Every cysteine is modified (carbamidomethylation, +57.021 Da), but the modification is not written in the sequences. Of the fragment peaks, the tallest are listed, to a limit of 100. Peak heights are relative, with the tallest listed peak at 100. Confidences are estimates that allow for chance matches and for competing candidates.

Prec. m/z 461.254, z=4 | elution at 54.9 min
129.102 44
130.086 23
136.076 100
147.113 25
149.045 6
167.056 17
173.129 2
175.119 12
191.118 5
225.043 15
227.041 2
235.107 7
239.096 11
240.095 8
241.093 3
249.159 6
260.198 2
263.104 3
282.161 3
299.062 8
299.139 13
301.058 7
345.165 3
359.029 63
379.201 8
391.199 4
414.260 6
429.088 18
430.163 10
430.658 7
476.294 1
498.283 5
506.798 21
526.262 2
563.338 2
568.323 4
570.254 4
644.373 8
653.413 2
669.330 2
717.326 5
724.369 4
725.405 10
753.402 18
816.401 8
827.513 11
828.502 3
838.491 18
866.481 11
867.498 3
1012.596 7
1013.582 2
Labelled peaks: 147.11 -> y(1), 260.20 -> y(2), 827.51 -> y(8), 414.26 -> y(8)++, 1012.60 -> y(10), 506.80 -> y(10)++, 563.34 -> y(11)++, 570.25 -> b(4), 717.33 -> b(5), 129.10 -> y(1)-H2O, 130.09 -> y(1)-NH3, 249.16 -> y(5)-H2O++, 653.41 -> y(6)-H2O, 299.14 -> a(2), 391.20 -> internal KDF, 136.08 -> Imm-Y
Interpretation: YYKDFLGQGVRPSALK
Probability correct: 90%
Mods: none | Formula: C86H132N22O23 | Share of listed intensity explained: 46% | Bonds covered: 6 of 15 | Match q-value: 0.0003 | Taxon: Arabidopsis thaliana | Precursor neutral mass: 1840.987 Da | Order not fixed by the main ion series: Y1-D4, G7-Q8, G9-A14

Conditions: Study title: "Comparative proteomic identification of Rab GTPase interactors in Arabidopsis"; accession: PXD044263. The sample under study is from Arabidopsis thaliana. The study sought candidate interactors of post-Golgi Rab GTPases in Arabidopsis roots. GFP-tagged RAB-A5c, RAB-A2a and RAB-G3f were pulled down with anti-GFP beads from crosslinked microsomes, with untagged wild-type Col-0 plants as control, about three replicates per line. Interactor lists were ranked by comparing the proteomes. The sample: strain: Col-0; material: roots; treatment: naphthyl acetic acid; dose: 5 µM; time: 3 days after treatment (17 days growth); medium: 0.3x Murashige and Skoog, 1% sucrose, liquid; extract: anti-GFP co-immunoprecipitation of crosslinked microsomes. The proteins had been digested by trypsin. Recorded on Q Exactive.